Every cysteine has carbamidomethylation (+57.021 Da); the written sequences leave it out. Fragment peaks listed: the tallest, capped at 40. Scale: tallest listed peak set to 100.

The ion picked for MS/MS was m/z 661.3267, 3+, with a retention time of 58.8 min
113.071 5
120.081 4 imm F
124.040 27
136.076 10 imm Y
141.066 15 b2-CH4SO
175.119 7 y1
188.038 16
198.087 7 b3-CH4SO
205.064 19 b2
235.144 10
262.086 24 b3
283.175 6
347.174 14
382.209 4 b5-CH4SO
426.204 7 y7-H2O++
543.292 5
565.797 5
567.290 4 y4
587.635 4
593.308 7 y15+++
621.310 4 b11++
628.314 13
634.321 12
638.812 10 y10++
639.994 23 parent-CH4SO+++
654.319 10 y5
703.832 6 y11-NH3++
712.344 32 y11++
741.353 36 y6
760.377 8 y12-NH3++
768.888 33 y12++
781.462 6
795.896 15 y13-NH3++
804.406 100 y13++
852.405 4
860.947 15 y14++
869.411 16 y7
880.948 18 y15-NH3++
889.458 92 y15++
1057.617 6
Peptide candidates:
1. GM[Oxidation]GLALFRNHQSSYQTR | 99%
Formula: C84H132N28O26S | Theoretical neutral mass: 1980.9588 Da | Matched intensity: 80% | Protein match: Serum paraoxonase/arylesterase 1 (PON1, P27169) | Observed mass: 1980.958 Da

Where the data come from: The material is from Homo sapiens. Fragmentation technique: HCD.